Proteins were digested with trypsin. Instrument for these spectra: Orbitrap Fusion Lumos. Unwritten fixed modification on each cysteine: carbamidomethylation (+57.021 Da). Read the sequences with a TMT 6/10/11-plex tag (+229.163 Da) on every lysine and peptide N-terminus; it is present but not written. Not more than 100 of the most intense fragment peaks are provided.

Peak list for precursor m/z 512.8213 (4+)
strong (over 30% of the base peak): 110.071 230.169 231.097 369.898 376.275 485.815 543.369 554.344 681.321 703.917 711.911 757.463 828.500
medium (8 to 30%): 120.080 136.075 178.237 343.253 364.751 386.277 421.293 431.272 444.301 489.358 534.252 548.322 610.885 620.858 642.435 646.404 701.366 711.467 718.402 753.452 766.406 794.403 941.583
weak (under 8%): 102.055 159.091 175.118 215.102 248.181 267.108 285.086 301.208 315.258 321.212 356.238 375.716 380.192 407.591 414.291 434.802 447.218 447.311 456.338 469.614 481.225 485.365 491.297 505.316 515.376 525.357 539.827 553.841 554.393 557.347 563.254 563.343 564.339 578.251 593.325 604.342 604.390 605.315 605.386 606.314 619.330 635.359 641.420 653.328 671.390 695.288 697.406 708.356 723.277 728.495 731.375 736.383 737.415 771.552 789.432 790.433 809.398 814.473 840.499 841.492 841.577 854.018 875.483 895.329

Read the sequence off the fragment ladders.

The neutral mass of the precursor (m/z 512.8213, 4+) is 2047.256 Da.

Starting from water plus a proton (19.018), the y series reads from the C-terminus:
y1 376.275: +357.257 = K(+229.16)
y ion 728.495: +352.220 = a gap, not read here
y ion 841.577: +113.082 = L/I
Gap between the last y ion and the whole peptide (MH+): 1206.69 = a gap, not read here

b series, read from the N-terminus, beginning at a proton (1.007):
b1 343.253: +342.246 = L/I with the terminal +229.16
b2 444.301: +101.048 = T
b3 543.369: +99.068 = V
b4 642.435: +99.066 = V
b5 757.463: +115.028 = D
b6 828.500: +71.037 = A
b7 941.583: +113.083 = L/I

From b 941.583, y 841.577 and the neutral mass: 266.11 = a gap (could be E + H, in either order)

Reading, N- to C-terminus: LTVVDAL<gap 266.11>L<gap 352.220>K (unresolved stretches are given as masses). Each L may be isoleucine.

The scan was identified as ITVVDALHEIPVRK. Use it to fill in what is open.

Gap 266.11 -> HE (266.102)
Gap 352.220 -> PVR (352.222)
Total: 2047.256 Da calculated, 2047.256 Da from the precursor.

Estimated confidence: confident, 99%
Fragment ions: y7^2 = 554.34, b5 = 757.46, y6^2 = 485.82, y1 = 376.28, y7^3 = 369.90, b3 = 543.37, cleaved tag = 230.17, b6 = 828.50, y10^2 = 703.92, immonium H = 110.07, y5^2 = 421.29, y8^2 = 610.89, b2 = 444.30, y9^2 = 646.40, b1 = 343.25, b7 = 941.58, y11^2 = 753.45, y9^3 = 431.27, y4-NH3 = 711.47, y4^2 = 364.75, b4 = 642.44, y10^3 = 469.61, internal VD = 215.10, y8^3 = 407.59, internal HE = 267.11, y4-NH3^2 = 356.24, immonium E = 102.06, b8^2 = 539.83, a1 = 315.26, b9^2 = 604.34, y5 = 841.58, a3 = 515.38, b3-H2O = 525.36, y4 = 728.50, internal LHE = 380.19